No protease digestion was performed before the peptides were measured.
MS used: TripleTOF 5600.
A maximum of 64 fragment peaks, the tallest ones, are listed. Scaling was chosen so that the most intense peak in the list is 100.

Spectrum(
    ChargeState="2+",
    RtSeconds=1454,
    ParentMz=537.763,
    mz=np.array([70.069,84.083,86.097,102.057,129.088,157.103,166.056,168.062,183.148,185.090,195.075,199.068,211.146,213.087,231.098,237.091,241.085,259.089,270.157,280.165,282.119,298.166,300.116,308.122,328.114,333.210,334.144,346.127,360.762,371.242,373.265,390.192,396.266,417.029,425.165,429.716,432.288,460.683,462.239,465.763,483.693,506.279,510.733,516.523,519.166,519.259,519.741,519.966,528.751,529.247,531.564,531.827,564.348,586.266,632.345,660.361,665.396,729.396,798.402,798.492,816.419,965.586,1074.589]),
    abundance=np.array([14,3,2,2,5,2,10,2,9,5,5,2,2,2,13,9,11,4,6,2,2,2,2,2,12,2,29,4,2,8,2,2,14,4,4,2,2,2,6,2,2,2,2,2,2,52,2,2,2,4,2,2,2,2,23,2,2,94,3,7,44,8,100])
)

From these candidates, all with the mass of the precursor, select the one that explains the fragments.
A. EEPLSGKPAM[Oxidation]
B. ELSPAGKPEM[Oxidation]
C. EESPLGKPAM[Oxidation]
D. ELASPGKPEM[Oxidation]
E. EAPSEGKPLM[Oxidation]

Option C, EESPLGKPAM[Oxidation]. Looking at matched b and y ions, we get 7 for A, 1 for B, 10 for C, 1 for D and 1 for E.

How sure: near certain, 99%
Annotation:
166.056  y1
237.091  y2
334.144  y3
462.239  y4
519.259  y5
632.345  y6
729.396  y7
816.419  y8
259.089  b2
346.127  b3
665.396  y7-CH4SO
241.085  b2-H2O
328.114  b3-H2O
425.165  b4-H2O
231.098  a2
528.751  precursor-H2O++
529.247  precursor-NH3++
183.148  PL-CO internal
211.146  PL internal
564.348  PLGKPA internal
86.097  imm(L/I)